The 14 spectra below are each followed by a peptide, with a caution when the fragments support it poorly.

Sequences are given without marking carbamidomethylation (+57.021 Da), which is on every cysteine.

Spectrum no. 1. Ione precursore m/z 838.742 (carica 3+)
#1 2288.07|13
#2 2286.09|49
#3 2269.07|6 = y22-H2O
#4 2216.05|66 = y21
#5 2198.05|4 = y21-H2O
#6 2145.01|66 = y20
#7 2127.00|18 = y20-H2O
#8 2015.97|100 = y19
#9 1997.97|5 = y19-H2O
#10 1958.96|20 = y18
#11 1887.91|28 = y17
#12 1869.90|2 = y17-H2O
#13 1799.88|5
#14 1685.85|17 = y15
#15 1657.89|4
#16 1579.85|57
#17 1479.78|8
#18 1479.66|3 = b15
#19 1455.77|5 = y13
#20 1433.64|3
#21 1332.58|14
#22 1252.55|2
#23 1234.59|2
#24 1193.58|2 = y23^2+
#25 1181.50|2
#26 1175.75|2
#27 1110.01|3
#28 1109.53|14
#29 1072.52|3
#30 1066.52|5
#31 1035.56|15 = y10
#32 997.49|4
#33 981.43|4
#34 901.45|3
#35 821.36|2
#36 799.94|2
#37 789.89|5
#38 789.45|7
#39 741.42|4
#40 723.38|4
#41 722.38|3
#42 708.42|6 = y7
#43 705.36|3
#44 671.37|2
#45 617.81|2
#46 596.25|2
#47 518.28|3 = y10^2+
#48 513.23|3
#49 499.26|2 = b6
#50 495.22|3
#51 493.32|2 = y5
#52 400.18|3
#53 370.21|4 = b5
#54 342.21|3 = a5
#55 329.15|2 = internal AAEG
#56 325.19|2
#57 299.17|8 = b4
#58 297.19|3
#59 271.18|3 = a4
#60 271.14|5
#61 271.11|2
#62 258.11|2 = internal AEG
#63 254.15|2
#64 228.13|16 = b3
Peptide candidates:
* GAVAAEGASDTER(+6.02)EEPTESQGLAAR(+6.02) | near certain, 99%
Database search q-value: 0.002 | Taxon: Homo sapiens

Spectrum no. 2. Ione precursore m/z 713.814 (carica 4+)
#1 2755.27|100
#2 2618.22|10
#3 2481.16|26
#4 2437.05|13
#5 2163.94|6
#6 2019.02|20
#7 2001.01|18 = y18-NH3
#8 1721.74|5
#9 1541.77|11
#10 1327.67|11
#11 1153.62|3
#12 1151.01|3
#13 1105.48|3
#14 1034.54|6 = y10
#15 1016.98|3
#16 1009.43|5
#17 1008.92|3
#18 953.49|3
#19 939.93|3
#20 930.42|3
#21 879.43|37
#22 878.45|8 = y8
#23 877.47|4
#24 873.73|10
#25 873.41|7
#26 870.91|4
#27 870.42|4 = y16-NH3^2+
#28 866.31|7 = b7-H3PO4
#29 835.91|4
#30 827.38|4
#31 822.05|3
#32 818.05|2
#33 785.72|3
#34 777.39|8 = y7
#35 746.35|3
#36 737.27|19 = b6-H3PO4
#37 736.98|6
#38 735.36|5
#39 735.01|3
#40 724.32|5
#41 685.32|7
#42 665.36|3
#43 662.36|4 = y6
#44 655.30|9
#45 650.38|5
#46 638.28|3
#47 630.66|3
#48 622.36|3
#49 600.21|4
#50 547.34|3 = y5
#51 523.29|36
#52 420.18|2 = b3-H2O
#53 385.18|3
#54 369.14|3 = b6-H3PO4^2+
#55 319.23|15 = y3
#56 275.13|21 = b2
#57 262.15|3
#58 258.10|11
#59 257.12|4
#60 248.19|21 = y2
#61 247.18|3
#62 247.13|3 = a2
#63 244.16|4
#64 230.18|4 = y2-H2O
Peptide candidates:
* HHYDS(+79.97)DEK(+4.03)SETR(+6.02)ENGVTDDLDAPK(+4.03) | likely, 75%
* HHYDSDEK(+4.03)S(+79.97)ETR(+6.02)ENGVTDDLDAPK(+4.03) | long shot, 10%
* anything else | long shot, 15%
Localization is not certain.
Taxon: Homo sapiens

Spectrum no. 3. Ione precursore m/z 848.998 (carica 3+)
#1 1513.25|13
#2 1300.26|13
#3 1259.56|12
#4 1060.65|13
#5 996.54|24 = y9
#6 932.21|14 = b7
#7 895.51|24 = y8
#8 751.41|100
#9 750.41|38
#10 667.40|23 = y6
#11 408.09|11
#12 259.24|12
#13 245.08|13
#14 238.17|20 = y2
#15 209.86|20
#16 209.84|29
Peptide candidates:
* DSHS(+79.97)S(+79.97)EEDEASSQTDLSQTISK(+4.03) | long shot, 15%
* DS(+79.97)HSS(+79.97)EEDEASSQTDLSQTISK(+4.03) | long shot, 10%
* DS(+79.97)HS(+79.97)SEEDEASSQTDLSQTISK(+4.03) | long shot, 10%
* anything else | likely, 65%
Localization is not certain.

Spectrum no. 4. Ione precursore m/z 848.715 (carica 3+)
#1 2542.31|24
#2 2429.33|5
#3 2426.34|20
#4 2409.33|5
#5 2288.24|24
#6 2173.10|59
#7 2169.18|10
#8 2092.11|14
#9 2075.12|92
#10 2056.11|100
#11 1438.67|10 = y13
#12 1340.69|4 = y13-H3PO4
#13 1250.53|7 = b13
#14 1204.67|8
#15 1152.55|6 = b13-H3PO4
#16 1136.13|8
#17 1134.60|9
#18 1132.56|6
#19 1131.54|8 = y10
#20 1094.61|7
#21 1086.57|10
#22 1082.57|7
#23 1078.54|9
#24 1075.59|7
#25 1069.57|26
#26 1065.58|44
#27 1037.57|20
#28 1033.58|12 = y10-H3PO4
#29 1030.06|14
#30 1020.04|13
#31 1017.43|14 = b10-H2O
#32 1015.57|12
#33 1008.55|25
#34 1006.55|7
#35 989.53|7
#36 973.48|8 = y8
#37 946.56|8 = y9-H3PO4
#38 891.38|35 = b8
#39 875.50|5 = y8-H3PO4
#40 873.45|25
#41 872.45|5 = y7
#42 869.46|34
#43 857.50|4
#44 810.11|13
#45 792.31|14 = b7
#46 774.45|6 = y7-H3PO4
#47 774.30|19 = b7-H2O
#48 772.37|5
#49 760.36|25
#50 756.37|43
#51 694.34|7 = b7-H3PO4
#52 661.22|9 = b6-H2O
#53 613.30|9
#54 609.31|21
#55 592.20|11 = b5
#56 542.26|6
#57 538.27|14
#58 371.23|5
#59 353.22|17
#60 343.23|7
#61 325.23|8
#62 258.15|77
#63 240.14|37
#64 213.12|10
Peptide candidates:
* HGS(+79.97)MVSLVSGASGYSATSTSS(+79.97)FK(+4.03)K(+4.03) | long shot, 30%
* HGS(+79.97)MVSLVSGASGYSATSTS(+79.97)SFK(+4.03)K(+4.03) | long shot, 25%
* HGS(+79.97)MVSLVSGASGYSATS(+79.97)TSSFK(+4.03)K(+4.03) | long shot, 20%
* HGS(+79.97)MVSLVSGASGYSATST(+79.97)SSFK(+4.03)K(+4.03) | long shot, 10%
* anything else | long shot, 15%
Localization is not certain.
Taxon: Homo sapiens

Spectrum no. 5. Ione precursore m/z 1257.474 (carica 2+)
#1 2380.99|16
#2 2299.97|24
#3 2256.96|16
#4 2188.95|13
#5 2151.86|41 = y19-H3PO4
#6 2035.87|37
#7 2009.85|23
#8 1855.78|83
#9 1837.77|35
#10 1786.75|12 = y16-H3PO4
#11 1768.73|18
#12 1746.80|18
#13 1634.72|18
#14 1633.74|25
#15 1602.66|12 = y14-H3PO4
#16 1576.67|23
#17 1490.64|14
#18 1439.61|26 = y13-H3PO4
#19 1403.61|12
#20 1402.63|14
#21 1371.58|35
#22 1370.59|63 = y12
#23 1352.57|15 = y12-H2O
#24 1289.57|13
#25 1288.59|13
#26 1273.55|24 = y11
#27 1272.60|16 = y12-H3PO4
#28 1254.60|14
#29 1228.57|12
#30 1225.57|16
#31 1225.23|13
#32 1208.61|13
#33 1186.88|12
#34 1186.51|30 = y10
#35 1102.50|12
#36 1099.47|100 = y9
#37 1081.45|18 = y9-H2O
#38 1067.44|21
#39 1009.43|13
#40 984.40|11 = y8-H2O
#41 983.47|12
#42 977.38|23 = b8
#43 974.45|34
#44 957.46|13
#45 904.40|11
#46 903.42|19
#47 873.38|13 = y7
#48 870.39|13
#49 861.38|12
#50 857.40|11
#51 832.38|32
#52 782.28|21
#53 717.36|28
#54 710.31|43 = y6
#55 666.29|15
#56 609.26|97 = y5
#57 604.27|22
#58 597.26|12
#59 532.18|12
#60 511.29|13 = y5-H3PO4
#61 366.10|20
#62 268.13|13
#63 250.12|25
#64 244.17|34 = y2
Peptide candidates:
* YTPTS(+79.97)PSYS(+79.97)PSSPEYTPTS(+79.97)PK | likely, 70%
* YTPT(+79.97)SPSYS(+79.97)PSSPEYTPTS(+79.97)PK | long shot, 15%
* YT(+79.97)PTSPSYS(+79.97)PSSPEYTPTS(+79.97)PK | long shot, 5%
Localization is not certain.
Taxon: Homo sapiens

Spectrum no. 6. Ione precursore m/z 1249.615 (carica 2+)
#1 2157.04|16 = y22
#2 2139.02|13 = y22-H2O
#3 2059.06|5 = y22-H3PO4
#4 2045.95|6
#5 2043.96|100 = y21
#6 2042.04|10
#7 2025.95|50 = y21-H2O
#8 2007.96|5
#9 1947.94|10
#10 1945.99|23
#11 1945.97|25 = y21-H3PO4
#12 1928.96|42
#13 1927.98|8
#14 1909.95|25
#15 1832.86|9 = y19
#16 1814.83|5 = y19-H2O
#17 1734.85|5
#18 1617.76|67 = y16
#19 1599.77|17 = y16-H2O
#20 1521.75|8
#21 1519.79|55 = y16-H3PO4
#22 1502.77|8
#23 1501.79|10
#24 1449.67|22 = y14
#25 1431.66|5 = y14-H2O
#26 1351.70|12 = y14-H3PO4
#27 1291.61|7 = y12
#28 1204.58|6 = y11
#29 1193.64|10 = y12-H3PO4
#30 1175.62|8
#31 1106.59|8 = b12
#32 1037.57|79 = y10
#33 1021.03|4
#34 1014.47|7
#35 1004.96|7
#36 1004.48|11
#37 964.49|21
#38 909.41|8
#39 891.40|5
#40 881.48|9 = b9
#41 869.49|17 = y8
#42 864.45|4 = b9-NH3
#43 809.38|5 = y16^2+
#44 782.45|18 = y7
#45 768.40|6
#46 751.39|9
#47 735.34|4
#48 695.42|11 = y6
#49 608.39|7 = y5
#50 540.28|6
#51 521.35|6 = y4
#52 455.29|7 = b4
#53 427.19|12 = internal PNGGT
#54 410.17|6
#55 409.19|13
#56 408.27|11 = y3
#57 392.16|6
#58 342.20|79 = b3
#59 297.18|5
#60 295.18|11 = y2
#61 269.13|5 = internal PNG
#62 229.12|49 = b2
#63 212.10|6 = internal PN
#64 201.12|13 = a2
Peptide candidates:
* DLILPNGGTPAGTSS(+79.97)PASSSSLLNR(+6.02) | near certain, 98%
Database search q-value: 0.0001 | Taxon: Homo sapiens

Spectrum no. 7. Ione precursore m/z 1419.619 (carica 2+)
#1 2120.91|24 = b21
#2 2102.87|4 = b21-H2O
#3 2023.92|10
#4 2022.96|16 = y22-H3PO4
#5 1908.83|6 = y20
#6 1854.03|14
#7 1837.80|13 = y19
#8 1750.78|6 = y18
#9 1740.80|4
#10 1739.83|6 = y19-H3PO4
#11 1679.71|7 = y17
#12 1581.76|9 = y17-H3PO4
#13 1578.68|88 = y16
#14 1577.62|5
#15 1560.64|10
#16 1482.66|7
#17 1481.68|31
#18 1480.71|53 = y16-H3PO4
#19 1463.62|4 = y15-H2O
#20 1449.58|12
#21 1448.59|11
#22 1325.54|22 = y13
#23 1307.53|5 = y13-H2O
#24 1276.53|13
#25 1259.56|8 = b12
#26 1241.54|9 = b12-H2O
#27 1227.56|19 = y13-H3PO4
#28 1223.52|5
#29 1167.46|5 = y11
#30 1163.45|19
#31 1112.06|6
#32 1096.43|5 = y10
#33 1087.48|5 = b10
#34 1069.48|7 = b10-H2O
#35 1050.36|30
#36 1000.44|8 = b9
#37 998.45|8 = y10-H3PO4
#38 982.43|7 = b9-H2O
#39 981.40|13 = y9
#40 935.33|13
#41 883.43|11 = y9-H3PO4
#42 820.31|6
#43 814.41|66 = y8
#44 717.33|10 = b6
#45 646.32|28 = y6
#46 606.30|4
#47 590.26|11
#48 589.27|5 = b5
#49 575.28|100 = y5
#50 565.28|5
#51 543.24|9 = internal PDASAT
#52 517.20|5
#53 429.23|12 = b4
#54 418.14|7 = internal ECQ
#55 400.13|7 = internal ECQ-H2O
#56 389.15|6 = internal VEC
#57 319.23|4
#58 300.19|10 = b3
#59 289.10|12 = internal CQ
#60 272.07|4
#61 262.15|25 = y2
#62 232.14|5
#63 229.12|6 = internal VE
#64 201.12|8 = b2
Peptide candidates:
* SIVECQPDASATPGVGTADS(+79.97)PAAPTDSR picked at isotope +1 | near certain, 99%
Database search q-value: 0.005 | Taxon: Homo sapiens

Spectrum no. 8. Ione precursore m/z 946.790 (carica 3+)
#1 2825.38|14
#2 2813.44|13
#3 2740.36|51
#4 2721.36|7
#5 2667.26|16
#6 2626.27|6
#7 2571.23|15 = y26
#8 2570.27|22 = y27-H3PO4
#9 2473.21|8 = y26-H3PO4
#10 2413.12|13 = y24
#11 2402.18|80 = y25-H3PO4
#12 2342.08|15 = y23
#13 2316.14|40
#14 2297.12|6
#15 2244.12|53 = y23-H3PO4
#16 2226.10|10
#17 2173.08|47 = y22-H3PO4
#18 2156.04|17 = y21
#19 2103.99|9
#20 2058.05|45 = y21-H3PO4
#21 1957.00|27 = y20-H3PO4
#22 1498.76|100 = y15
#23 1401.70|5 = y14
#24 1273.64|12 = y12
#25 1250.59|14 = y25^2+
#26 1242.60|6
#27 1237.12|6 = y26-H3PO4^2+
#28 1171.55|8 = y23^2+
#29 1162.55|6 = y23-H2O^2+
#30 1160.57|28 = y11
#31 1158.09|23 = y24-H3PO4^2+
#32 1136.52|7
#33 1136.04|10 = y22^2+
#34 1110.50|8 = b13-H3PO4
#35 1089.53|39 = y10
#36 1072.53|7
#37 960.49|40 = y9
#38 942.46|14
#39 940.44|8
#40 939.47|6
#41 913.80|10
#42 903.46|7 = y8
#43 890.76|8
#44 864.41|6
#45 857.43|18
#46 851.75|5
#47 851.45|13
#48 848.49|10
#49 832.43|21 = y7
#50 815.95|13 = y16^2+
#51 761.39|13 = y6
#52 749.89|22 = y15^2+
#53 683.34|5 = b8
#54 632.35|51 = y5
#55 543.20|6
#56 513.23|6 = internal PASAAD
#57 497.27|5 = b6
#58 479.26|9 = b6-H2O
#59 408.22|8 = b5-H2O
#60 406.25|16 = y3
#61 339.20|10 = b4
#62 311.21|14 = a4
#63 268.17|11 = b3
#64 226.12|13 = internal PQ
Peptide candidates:
* LGPASAADTGS(+79.97)EAK(+4.03)PGALAEGAAEPEPQR(+6.02) | likely, 70%
* LGPASAADT(+79.97)GSEAK(+4.03)PGALAEGAAEPEPQR(+6.02) | long shot, 25%
Localization is not certain.
Taxon: Homo sapiens

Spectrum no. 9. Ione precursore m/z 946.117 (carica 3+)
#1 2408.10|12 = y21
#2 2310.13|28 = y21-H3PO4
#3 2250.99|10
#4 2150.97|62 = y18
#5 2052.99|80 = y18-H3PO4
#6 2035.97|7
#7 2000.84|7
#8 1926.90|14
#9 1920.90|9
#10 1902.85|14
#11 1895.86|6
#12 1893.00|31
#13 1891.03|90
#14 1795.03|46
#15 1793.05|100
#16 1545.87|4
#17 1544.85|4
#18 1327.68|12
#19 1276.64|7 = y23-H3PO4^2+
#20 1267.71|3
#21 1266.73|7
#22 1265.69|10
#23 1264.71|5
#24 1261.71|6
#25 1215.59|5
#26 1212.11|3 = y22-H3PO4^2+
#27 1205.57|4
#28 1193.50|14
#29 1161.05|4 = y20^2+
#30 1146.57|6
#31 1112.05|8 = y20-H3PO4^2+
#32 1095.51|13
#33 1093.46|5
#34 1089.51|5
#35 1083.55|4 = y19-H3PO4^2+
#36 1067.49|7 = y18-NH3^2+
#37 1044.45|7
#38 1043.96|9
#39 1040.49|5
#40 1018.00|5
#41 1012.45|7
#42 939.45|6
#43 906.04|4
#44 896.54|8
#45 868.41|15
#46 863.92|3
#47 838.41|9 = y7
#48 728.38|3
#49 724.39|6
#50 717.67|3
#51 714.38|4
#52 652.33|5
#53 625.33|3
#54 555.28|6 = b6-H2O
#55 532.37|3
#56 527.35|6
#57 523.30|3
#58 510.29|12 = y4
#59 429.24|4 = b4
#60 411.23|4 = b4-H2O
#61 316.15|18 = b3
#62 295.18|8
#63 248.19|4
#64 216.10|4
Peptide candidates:
* SVELSGLPSTSQQHFAR(+6.02)S(+79.97)PACPFDK(+4.03) | likely, 80%
* anything else | long shot, 20%

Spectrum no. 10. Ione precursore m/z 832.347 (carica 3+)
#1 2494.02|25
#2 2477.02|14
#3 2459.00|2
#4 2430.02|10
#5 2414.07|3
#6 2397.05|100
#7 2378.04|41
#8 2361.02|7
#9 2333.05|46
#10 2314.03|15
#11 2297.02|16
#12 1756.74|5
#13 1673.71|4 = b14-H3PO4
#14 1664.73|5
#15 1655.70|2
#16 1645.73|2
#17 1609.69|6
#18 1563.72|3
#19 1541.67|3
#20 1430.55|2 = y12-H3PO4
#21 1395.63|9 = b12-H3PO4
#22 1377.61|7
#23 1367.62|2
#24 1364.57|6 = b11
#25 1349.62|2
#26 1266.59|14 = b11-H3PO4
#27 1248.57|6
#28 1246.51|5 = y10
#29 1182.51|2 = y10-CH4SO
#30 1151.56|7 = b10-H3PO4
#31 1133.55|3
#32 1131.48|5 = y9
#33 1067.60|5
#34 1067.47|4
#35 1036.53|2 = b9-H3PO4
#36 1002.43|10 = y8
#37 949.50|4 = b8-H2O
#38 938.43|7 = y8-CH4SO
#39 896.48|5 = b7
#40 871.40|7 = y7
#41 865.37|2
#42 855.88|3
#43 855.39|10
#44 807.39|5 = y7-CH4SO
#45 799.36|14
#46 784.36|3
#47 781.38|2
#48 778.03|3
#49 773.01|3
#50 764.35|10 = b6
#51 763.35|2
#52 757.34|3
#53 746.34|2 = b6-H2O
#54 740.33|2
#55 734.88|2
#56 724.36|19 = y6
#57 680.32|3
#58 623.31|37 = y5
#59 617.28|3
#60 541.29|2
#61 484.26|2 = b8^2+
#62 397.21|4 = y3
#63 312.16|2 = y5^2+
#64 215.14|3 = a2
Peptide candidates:
* ELDR(+6.02)EDK(+4.03)AS(+79.97)DDEMM(+15.99)TPESER(+6.02) | toss-up, 60%
* ELDR(+6.02)EDK(+4.03)AS(+79.97)DDEM(+15.99)MTPESER(+6.02) | long shot, 35%
Localization is not certain.
Taxon: Homo sapiens

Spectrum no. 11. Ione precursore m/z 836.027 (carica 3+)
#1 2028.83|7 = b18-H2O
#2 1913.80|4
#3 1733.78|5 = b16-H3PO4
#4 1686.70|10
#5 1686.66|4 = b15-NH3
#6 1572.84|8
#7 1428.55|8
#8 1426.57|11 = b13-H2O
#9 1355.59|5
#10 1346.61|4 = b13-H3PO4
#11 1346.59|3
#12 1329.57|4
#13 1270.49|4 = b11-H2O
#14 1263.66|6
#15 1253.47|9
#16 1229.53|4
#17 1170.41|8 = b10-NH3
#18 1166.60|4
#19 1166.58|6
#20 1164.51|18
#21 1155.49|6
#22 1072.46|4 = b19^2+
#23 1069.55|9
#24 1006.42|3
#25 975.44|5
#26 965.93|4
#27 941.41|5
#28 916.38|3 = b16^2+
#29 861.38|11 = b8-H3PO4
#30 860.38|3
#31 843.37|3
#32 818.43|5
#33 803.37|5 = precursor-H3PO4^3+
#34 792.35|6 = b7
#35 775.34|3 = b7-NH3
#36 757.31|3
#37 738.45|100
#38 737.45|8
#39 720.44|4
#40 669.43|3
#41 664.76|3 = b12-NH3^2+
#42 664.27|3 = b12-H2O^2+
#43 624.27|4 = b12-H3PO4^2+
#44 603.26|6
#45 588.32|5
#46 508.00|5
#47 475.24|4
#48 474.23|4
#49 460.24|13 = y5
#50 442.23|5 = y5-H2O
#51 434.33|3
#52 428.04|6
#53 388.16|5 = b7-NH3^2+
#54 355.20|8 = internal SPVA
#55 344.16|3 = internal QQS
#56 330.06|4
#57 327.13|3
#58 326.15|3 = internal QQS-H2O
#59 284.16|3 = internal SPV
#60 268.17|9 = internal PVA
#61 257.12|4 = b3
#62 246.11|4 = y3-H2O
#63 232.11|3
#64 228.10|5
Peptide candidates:
* QGADR(+6.02)EES(+79.97)PMTGVCVQQSPVASS | very likely, 85%
* anything else | long shot, 15%
Taxon: Homo sapiens

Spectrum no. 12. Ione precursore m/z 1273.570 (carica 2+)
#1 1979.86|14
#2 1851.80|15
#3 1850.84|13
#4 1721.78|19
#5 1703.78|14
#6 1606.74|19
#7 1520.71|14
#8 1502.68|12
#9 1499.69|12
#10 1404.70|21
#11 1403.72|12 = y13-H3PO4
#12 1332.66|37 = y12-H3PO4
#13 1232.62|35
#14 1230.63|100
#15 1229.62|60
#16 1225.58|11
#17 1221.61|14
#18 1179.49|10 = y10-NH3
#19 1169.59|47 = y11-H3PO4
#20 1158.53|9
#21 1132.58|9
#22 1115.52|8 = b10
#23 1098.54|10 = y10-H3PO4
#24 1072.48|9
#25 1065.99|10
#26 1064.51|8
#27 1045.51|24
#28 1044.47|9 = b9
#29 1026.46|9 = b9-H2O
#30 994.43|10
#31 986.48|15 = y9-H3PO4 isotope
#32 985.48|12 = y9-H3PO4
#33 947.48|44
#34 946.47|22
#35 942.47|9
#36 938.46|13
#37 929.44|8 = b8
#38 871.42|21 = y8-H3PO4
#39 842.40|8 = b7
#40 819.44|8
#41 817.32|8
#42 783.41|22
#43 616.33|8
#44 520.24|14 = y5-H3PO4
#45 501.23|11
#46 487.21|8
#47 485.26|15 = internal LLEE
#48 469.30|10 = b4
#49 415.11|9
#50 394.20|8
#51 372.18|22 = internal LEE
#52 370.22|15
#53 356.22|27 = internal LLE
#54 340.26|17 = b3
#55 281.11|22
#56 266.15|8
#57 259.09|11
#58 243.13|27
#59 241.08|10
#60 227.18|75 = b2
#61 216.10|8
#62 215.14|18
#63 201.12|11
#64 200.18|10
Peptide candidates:
* LLLEEEDSDAYALNHTLS(+79.97)VEGF picked at isotope +1 | likely, 65%
* LLLEEEDSDAYALNHT(+79.97)LSVEGF picked at isotope +1 | long shot, 5%
* anything else | long shot, 30%
Localization is not certain.

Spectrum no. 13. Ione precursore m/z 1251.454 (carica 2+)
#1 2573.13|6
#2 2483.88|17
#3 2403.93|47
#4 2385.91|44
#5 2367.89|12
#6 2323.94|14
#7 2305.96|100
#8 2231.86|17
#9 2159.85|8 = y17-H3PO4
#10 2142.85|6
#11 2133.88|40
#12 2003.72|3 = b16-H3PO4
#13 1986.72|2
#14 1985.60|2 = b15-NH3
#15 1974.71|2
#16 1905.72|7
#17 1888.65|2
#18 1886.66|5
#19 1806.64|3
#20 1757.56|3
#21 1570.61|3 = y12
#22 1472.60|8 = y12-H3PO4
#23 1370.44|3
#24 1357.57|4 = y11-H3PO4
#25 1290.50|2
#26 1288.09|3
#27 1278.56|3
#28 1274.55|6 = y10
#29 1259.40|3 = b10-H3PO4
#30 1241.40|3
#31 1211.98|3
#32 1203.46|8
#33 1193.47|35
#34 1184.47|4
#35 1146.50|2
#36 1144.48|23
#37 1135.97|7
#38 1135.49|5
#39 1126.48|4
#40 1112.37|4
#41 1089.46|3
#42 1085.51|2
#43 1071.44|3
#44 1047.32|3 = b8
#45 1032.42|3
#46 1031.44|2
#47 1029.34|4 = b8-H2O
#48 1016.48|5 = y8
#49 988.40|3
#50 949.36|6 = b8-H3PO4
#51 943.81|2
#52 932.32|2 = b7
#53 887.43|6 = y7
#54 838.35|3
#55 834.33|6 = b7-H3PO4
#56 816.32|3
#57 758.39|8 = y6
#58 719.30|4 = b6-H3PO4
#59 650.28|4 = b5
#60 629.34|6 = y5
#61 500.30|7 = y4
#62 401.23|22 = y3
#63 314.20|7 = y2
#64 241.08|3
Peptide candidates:
* EDR(+6.02)ENS(+79.97)DDT(+79.97)EEEEEEVSYK(+4.03) | near certain, 99%
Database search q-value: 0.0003 | Taxon: Homo sapiens

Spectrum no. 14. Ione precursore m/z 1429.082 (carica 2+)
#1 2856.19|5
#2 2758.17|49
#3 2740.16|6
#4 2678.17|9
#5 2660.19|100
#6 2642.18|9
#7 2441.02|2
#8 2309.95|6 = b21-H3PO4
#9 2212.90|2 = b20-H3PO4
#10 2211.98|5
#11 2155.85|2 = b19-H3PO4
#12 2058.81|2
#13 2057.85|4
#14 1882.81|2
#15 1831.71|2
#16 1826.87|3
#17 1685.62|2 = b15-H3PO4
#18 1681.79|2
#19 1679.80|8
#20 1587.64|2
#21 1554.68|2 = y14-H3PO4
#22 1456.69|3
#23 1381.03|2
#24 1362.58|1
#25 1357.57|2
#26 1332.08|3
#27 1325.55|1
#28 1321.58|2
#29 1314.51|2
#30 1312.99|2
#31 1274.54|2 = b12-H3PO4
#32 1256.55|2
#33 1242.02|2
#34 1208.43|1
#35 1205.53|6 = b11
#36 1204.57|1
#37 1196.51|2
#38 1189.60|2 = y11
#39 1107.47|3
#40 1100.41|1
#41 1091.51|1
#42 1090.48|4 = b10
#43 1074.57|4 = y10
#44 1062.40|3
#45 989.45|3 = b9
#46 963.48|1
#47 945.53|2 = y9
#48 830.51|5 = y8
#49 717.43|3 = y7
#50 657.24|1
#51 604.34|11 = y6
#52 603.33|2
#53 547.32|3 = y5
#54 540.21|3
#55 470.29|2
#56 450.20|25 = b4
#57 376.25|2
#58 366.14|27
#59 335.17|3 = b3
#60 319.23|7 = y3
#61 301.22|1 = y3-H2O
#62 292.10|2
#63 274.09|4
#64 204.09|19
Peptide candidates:
* GR(+6.02)DDPGQQETDS(+79.97)S(+79.97)EDEDIIGPMPAK(+4.03) | near certain, 99%
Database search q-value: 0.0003 | Taxon: Homo sapiens

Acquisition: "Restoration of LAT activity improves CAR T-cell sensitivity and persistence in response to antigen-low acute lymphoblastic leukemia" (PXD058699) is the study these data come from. Organism of origin: Homo sapiens. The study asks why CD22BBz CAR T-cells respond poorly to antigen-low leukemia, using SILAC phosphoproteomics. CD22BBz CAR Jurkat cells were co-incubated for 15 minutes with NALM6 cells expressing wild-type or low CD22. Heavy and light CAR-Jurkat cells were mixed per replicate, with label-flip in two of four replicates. SDS/TCEP lysis, SP3 digestion with Lys-C/trypsin, TiO2 then Fe-NTA phosphopeptide enrichment, high-pH C18 fractionation into 12 concatenated fractions; SILAC (light/medium/heavy) analysed on Q Exactive HF-X. Digested with trypsin. Measurements were performed with Q Exactive HF-X as the instrument. These are deconvoluted peaks, so an ion of higher charge, the precursor included, can appear at its 1+ m/z.